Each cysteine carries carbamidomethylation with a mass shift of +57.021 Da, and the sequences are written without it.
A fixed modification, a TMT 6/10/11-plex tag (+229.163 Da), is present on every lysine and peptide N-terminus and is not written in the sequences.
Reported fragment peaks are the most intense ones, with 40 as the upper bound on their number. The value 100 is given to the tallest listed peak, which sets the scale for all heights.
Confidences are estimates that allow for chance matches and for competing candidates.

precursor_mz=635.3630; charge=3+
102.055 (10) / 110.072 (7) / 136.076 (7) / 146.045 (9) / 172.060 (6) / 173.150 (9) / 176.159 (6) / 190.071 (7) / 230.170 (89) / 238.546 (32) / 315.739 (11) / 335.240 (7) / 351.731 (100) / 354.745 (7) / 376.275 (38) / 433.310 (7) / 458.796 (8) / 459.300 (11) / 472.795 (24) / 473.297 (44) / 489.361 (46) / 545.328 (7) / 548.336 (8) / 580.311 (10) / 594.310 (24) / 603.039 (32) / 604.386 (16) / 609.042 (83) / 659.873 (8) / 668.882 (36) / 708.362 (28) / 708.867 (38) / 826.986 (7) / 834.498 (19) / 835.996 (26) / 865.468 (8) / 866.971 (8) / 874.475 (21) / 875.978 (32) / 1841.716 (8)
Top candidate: KDLEY[+79.9663]LDLK (prob. 99%)
Modifications: phosphorylation on Y5
Elemental formula: C76[13C]12H146N14[15N]3O26P
Calculated monoisotopic mass: 1903.0676 Da
Precursor error: -0.2 ppm
Share of listed intensity explained: 46%
Taxon: Homo sapiens
Observed mass: 1903.067 Da
Order not shown by the fragments: K1-D2, L3-E4
Explained peaks: 102.055 E immonium, 136.076 Y immonium, 230.170 intact tag, 351.731 b2++, 376.275 y1, 472.795 b4++, 489.361 y2, 594.310 b5++, 604.386 y3, 708.362 b7++, 708.867 b7++ iso1

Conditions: Organism of origin: Homo sapiens. The study examines tyrosine kinase signaling networks downstream of HER2 inhibition in HER2-positive breast cancer cells, using a HER2-targeting DARPin, to look for a common adaptive response program. Phosphotyrosine peptides were enriched and quantified label-free by LC-MS. Recorded for this sample: material: epithelial cells; health: HER2-positive breast cancer; extract: phosphotyrosine immunoprecipitation and IMAC phosphopeptide enrichment. Proteolysis: trypsin. Spectra from Q Exactive, fragmentation method HCD.